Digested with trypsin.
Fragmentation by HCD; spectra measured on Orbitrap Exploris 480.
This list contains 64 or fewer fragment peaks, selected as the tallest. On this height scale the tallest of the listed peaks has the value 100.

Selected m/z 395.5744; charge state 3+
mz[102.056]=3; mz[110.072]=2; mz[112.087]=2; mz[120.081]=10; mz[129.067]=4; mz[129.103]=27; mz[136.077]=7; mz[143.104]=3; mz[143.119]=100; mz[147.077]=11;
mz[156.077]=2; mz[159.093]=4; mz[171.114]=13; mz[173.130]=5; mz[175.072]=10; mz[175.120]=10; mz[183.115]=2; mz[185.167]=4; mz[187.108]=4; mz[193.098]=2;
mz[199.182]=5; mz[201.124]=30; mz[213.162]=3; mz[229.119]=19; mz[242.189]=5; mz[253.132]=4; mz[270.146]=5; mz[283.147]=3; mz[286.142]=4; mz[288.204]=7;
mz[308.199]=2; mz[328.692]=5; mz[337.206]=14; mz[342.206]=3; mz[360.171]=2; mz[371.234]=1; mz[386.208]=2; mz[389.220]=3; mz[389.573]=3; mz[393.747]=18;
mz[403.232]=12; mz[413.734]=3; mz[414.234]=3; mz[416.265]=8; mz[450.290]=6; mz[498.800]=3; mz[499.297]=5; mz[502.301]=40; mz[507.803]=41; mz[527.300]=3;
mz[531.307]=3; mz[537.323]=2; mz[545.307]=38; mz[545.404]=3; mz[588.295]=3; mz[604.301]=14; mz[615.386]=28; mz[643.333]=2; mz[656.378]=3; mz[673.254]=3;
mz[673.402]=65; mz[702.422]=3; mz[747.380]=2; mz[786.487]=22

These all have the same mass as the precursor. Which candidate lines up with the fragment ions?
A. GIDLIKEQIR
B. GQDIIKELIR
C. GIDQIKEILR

The answer is A.

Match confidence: 0.99
Assignments:
143.119 a2+
673.402 y5+
507.803 y8++
545.307 y4+
201.124 internal ID-CO
786.487 y6+
229.119 internal ID
393.747 y6++
337.206 y5++
171.114 b2+
175.120 y1+
416.265 y3+
288.204 y2+
450.290 y7++
242.189 internal IK
328.692 y5-NH3++
286.142 b3+
102.056 Imm-E
498.800 y8-H2O++
656.378 y5-NH3+
527.300 y4-H2O+
389.573 prec-H2O+++
342.206 internal IDL
386.208 internal KEQ
112.087 Imm-R-NH3
371.234 internal IKE